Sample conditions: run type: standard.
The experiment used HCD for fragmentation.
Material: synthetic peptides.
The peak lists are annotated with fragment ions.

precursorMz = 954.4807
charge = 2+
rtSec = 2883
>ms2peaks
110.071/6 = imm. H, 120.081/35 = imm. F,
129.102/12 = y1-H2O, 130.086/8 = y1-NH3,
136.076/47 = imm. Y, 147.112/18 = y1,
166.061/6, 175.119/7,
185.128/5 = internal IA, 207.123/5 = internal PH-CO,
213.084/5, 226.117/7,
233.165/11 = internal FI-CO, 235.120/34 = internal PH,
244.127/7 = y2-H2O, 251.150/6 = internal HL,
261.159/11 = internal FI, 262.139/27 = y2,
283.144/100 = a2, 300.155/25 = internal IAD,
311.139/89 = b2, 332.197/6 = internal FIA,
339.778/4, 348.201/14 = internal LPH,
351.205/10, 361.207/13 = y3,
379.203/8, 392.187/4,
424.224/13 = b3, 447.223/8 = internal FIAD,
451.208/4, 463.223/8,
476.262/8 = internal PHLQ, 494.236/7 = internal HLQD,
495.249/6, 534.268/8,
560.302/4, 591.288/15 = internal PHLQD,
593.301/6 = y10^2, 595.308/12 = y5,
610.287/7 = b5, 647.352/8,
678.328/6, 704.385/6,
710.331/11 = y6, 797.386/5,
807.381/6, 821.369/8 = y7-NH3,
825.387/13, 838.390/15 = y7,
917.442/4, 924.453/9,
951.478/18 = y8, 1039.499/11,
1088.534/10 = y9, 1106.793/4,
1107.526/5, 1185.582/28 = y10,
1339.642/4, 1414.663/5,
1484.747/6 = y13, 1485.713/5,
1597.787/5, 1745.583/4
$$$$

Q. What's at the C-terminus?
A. Residue: lysine (K).

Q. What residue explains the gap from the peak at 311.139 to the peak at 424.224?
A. They sit 113.085 apart, and that matches leucine or isoleucine (L/I) (residue mass 113.084).

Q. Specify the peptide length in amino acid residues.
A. A total of 16 residues.

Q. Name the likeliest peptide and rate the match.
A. YFIADLPHLQDSFVDK [99%]